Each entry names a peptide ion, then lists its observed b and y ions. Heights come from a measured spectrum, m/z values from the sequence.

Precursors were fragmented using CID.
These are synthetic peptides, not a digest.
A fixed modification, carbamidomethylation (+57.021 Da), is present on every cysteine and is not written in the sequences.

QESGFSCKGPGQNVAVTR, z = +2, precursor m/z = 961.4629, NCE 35
276.17:0.013 y2
345.14:0.005 b3
375.24:0.047 y3
402.16:0.012 b4
446.27:0.105 y4
471.26:0.009 y9++
491.21:0.009 b9++
499.77:0.008 y10++
545.34:0.046 y5
549.23:0.022 b5
563.82:0.027 y11++
568.25:0.001 b11++
632.27:0.003 b12++
636.26:0.012 b6
643.84:0.085 y12++
659.38:0.105 y6
687.35:0.088 y13++
689.30:0.005 b13++
760.89:0.073 y14++
787.44:0.055 y7
789.40:0.122 y15++
796.29:0.031 b7
823.88:0.018 b16++
832.91:0.534 y16++
844.46:0.028 y8
874.41:0.013 b17++
897.43:0.156 y17++
924.39:0.098 b8
941.52:0.358 y9
981.41:0.053 b9
998.54:1.000 y10
1078.46:0.011 b10
1126.63:0.122 y11
1135.48:0.009 b11
1263.54:0.020 b12
1286.66:0.081 y12
1373.70:0.110 y13
1377.59:0.007 b13
1476.65:0.016 b14
1520.76:0.011 y14
1547.69:0.015 b15
1577.79:0.011 y15
1646.76:0.028 b16
1664.82:0.019 y16
1747.81:0.005 b17
1793.86:0.004 y17

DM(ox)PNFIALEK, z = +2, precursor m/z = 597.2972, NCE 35
263.07:0.213 b2
276.16:0.015 y2
287.18:0.001 y5++
360.12:0.003 b3
389.24:0.014 y3
460.28:0.042 y4
466.27:0.073 y8++
474.17:0.008 b4
539.78:0.022 y9++
573.36:0.031 y5
621.23:0.011 b5
720.43:0.022 y6
734.32:0.021 b6
805.35:0.012 b7
834.47:0.013 y7
918.44:0.018 b8
931.52:1.000 y8
1047.48:0.015 b9

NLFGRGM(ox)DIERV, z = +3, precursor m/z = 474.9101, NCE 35
137.60:0.001 y2++
202.12:0.005 y3++
228.13:0.364 b2
258.66:0.003 y4++
274.19:0.010 y2
294.67:0.003 b5++
316.17:0.006 y5++
323.18:0.001 b6++
375.20:0.179 b3
389.69:0.002 y6++
396.69:0.011 b7++
403.23:0.052 y3
418.20:0.011 y7++
432.22:0.006 b4
454.21:0.018 b8++
496.25:0.012 y8++
516.31:0.032 y4
524.76:0.969 y9++
575.27:0.001 b10++
588.33:0.004 b5
598.30:1.000 y10++
631.34:0.019 y5
645.35:0.005 b6
653.32:0.012 b11++
654.84:0.029 y11++
778.38:0.001 y6
792.38:0.001 b7
835.40:0.006 y7
907.41:0.001 b8

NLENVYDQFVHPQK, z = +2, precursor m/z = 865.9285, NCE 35
275.17:0.031 y2
357.18:0.090 b3
372.22:0.537 y3
442.24:0.006 y7++
471.22:0.129 b4
509.28:0.323 y4
570.29:0.385 b5
581.29:0.027 y9++
608.35:0.154 y5
630.82:0.043 y10++
680.32:0.083 b11++
728.85:0.011 b12++
733.35:0.158 b6
755.42:0.242 y6
808.91:0.141 y13++
848.38:0.894 b7
883.48:0.339 y7
976.44:0.027 b8
998.51:0.364 y8
1123.51:0.099 b9
1161.57:1.000 y9
1222.57:0.216 b10
1260.64:0.135 y10
1359.63:0.771 b11
1374.68:0.195 y11
1456.69:0.011 b12
1503.72:0.087 y12
1584.74:0.053 b13

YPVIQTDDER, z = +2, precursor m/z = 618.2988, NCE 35
175.12:0.017 y1
261.12:0.139 b2
304.16:0.779 y2
318.14:0.001 y5++
360.19:0.213 b3
382.16:0.014 y6++
419.19:0.104 y3
438.71:0.038 y7++
473.28:0.178 b4
488.24:0.028 y8++
534.22:0.073 y4
536.77:0.701 y9++
601.33:0.132 b5
635.26:0.322 y5
702.38:0.028 b6
763.32:0.656 y6
817.41:0.090 b7
876.41:0.739 y7
932.44:1.000 b8
975.47:0.401 y8
1061.48:0.038 b9
1072.53:0.050 y9

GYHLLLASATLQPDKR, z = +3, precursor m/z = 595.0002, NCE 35
175.12:0.037 y1
221.09:0.009 b2
236.12:0.011 b4++
258.15:0.024 y4++
303.21:0.601 y2
322.18:0.008 y5++
349.21:0.006 b6++
358.15:0.275 b3
378.72:0.020 y6++
418.24:0.023 y3
428.24:0.015 b8++
429.25:0.054 y7++
463.76:0.022 b9++
464.76:0.019 y8++
471.24:0.183 b4
508.28:0.087 y9++
514.28:0.043 b10++
515.29:0.484 y4
543.80:0.213 y10++
570.82:0.055 b11++
584.32:0.172 b5
600.34:0.037 y11++
634.85:0.130 b12++
643.35:0.187 y5
656.88:0.784 y12++
683.38:0.009 b13++
697.40:0.113 b6
713.42:1.000 y13++
740.89:0.182 b14++
756.44:0.128 y6
768.44:0.104 b7
781.95:0.142 y14++
804.94:0.022 b15++
855.47:0.040 b8
857.48:0.071 y7
863.49:0.015 y15++
926.51:0.029 b9
928.52:0.031 y8
1015.55:0.030 y9
1027.56:0.071 b10
1086.59:0.011 y10
1140.64:0.015 b11
1199.67:0.003 y11
1268.70:0.023 b12
1312.76:0.001 y12
1480.78:0.001 b14

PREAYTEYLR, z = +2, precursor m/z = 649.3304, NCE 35
254.16:0.209 b2
288.20:0.037 y2
309.16:0.004 b5++
341.18:0.017 y5++
359.68:0.015 b6++
383.20:0.076 b3
422.71:0.002 y6++
424.20:0.046 b7++
451.27:0.742 y3
454.24:0.045 b4
458.23:0.004 y7++
505.73:0.079 b8++
562.27:0.047 b9++
580.31:0.101 y4
600.80:0.183 y9++
617.30:0.159 b5
681.36:0.226 y5
718.35:0.075 b6
844.42:0.286 y6
847.39:1.000 b7
915.46:0.463 y7
1010.46:0.446 b8
1044.50:0.886 y8
1123.54:0.490 b9
1200.60:0.003 y9

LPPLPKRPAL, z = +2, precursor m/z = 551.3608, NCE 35
203.14:0.003 y2
211.14:0.107 b2
300.19:0.010 y3
308.20:0.051 b3
341.22:0.034 y6++
397.77:0.011 y7++
421.28:0.122 b4
446.29:0.269 y8++
456.29:0.022 y4
485.81:0.074 b9++
494.82:1.000 y9++
518.33:0.003 b5
584.39:0.009 y5
646.43:0.006 b6
681.44:0.315 y6
794.52:0.066 y7
802.53:0.011 b7
891.58:0.548 y8
899.58:0.001 b8
970.62:0.008 b9
988.63:0.003 y9

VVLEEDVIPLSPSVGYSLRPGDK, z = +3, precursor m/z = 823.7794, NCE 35
312.23:0.014 b3
343.20:0.003 y6++
416.21:0.016 y4
441.27:0.018 b4
468.25:0.008 y8++
546.30:0.009 y10++
570.31:0.033 b5
572.32:0.004 y5
638.34:0.013 y12++
681.85:0.035 y13++
685.34:0.073 b6
685.40:0.073 y6
738.40:0.030 y14++
772.43:0.015 y7
784.41:0.137 b7
786.92:1.000 y15++
843.46:0.438 y16++
893.00:0.096 y17++
897.49:0.136 b8
935.49:0.009 y8
950.51:0.248 y18++
992.52:0.020 y9
994.55:0.026 b9
1015.03:0.253 y19++
1027.56:0.011 b19++
1079.55:0.218 y20++
1091.58:0.005 y10
1104.60:0.030 b21++
1136.10:0.283 y21++
1178.62:0.002 y11
1194.66:0.001 b11
1291.71:0.006 b12
1362.70:0.003 y13
1378.75:0.002 b13
1572.84:0.003 y15

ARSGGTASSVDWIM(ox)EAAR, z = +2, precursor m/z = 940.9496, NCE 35
315.18:0.005 b3
317.19:0.033 y3
372.20:0.006 b4
388.19:0.001 b9++
429.22:0.006 b5
446.24:0.013 y4
495.24:0.008 b11++
530.27:0.014 b6
588.28:0.009 b12++
593.27:0.016 y5
597.28:0.002 y10++
601.31:0.015 b7
676.32:0.003 y12++
688.34:0.015 b8
706.36:0.021 y6
718.34:0.008 b14++
755.35:0.009 y14++
775.37:0.014 b9
782.86:0.010 b15++
818.38:0.010 b16++
827.38:0.014 y16++
853.89:0.008 b17++
874.44:0.068 b10
892.43:0.545 y7
905.43:0.027 y17++
989.46:1.000 b11
1007.46:0.038 y8
1106.53:0.016 y9
1175.54:0.035 b12
1193.56:0.029 y10
1280.59:0.033 y11
1288.63:0.057 b13
1351.63:0.019 y12
1435.66:0.009 b14
1452.68:0.011 y13
1509.70:0.007 y14
1564.71:0.040 b15
1566.72:0.011 y15
1635.74:0.009 b16
1653.75:0.026 y16
1706.78:0.032 b17

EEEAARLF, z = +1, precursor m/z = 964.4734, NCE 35
279.17:0.008 y2
388.14:0.027 b3
435.27:0.041 y3
459.17:0.024 b4
506.31:0.063 y4
530.21:0.047 b5
577.35:0.829 y5
686.31:0.719 b6
706.39:1.000 y6
799.39:0.500 b7
835.43:0.925 y7

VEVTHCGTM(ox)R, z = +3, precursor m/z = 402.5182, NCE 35
175.12:0.039 y1
212.10:0.001 y3++
229.12:0.236 b2
283.65:0.009 b5++
320.63:0.028 y5++
322.15:0.005 y2
328.19:0.025 b3
363.67:0.011 b6++
389.16:0.042 y6++
423.20:0.003 y3
429.23:0.003 b4
439.68:0.110 y7++
442.70:0.003 b8++
480.22:0.051 y4
489.22:1.000 y8++
516.22:0.007 b9++
553.74:0.239 y9++
566.29:0.012 b5
640.25:0.010 y5
777.31:0.002 y6
783.35:0.001 b7
884.39:0.001 b8

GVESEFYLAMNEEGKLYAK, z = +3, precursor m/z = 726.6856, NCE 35
218.15:0.001 y2
286.14:0.037 b3
340.21:0.008 y6++
373.17:0.031 b4
381.21:0.011 y3
404.73:0.012 y7++
469.25:0.017 y8++
494.30:0.016 y4
502.21:0.079 b5
526.27:0.052 y9++
591.79:0.183 y10++
622.39:0.025 y5
627.31:0.375 y11++
649.28:0.060 b6
679.41:0.022 y6
683.86:0.377 y12++
765.39:0.446 y13++
808.46:0.021 y7
812.35:0.048 b7
838.92:1.000 y14++
842.88:0.015 b15++
899.42:0.017 b16++
903.44:0.356 y15++
925.43:0.071 b8
937.50:0.015 y8
980.95:0.028 b17++
996.47:0.047 b9
1051.54:0.005 y9
1127.51:0.018 b10
1182.58:0.004 y10
1253.62:0.003 y11
1370.59:0.002 b12
1499.64:0.001 b13

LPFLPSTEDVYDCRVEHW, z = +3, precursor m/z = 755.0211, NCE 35
211.14:0.002 b2
236.10:0.001 y3++
342.16:0.037 y2
358.21:0.199 b3
443.70:0.430 y6++
471.20:0.112 y3
471.30:0.112 b4
501.22:0.043 y7++
568.35:0.027 b5
570.27:0.020 y4
582.75:0.053 y8++
632.28:0.245 y9++
655.38:0.030 b6
689.80:0.039 y10++
726.37:0.129 y5
756.43:0.001 b7
804.84:0.044 y12++
847.40:0.015 b14++
848.36:0.049 y13++
885.47:0.011 b8
886.40:0.173 y6
896.88:1.000 y14++
896.93:1.000 b15++
953.43:0.310 y15++
961.45:0.085 b16++
1000.50:0.064 b9
1001.43:0.122 y7
1026.96:0.468 y16++
1029.98:0.233 b17++
1075.49:0.078 y17++
1099.57:0.028 b10
1164.49:0.041 y8
1262.63:0.009 b11
1263.56:0.029 y9
1377.66:0.081 b12
1378.58:0.069 y10
1507.63:0.001 y11
1537.69:0.001 b13
1695.71:0.001 y13
1792.76:0.001 y14
1792.86:0.001 b15